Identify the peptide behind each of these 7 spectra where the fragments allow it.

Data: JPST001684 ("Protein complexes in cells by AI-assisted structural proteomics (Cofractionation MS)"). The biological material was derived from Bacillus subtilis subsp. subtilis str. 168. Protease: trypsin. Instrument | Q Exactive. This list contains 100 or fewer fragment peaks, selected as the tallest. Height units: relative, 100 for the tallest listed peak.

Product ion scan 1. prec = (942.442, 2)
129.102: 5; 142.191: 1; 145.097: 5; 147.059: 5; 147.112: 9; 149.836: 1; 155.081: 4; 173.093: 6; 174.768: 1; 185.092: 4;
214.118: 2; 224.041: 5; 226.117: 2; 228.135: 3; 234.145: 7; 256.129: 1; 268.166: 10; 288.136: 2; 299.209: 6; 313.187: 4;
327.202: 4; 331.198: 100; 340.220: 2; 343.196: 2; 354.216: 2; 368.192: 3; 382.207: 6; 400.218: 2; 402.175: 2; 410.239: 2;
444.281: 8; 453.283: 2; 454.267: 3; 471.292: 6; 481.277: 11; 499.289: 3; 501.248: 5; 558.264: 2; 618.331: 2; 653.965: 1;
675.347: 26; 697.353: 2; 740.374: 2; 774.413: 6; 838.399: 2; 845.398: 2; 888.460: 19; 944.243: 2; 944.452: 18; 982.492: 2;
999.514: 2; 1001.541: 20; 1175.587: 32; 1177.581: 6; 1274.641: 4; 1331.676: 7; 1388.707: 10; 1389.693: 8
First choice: not identified

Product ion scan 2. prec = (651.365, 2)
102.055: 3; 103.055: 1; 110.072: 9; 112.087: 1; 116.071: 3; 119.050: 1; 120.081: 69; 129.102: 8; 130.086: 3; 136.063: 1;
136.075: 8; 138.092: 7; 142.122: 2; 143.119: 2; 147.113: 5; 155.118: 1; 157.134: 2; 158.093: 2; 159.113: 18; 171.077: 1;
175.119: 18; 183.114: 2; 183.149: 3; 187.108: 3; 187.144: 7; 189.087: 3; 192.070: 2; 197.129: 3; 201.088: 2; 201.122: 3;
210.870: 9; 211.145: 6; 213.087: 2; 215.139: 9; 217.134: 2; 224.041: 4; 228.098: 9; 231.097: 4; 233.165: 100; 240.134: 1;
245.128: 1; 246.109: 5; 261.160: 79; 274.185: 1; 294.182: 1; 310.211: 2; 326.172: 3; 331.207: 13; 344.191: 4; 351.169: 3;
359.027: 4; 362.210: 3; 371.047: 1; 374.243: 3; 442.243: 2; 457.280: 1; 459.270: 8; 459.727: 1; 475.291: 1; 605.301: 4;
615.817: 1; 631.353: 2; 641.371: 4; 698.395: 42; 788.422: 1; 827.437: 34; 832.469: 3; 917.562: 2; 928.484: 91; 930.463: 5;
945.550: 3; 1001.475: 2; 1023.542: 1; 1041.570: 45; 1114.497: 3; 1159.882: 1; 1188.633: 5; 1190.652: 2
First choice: no peptide assigned

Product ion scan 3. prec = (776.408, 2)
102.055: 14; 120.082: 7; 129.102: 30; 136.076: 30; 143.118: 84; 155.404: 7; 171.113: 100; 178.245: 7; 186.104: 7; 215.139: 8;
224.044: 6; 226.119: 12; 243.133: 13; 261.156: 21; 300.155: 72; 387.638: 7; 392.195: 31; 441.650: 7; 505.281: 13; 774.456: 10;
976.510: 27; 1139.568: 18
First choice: none found

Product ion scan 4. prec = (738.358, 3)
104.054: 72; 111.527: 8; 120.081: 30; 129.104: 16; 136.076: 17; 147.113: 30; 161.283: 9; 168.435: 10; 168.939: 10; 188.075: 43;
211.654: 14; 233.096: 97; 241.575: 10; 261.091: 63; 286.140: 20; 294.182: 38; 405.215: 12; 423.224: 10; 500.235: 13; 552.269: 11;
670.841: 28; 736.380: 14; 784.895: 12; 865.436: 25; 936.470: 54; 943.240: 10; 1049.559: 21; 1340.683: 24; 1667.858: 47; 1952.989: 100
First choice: unidentified

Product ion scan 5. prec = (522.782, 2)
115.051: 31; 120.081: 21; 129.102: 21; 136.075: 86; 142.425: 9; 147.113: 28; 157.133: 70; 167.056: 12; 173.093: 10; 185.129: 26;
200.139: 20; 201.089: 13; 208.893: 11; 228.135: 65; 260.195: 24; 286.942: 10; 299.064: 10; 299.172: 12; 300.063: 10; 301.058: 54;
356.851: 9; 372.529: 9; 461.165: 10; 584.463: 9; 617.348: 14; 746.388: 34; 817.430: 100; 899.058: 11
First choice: NLLADEEIK (prob. 0.60); alternatively NLALDEEIK (prob. 0.05)
Fragment assignments (top candidate): 817.430 [y7+], 228.135 [b2+], 147.113 [y1+], 260.195 [y2+], 129.102 [y1-H2O+], 200.139 [a2+]

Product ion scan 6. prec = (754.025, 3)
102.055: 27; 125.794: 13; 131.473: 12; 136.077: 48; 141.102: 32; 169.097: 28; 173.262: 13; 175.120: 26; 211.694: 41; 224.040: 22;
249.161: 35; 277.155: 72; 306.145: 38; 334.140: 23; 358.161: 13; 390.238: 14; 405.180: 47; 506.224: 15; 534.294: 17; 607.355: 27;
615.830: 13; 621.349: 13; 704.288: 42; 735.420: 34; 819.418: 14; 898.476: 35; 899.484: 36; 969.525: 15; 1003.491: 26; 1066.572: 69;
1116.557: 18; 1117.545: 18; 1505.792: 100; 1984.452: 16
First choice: TGTPAARMEDQVDENVKNER (prob. 0.60)
Fragment assignments: 102.055 [Imm-E], 1003.491 [y8+], 175.120 [y1+]

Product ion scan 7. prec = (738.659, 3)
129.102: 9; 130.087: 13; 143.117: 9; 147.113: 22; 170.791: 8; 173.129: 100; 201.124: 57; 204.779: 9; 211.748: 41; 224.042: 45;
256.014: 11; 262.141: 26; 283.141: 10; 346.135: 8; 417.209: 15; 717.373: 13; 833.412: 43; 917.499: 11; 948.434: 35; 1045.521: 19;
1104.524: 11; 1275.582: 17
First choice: no peptide assigned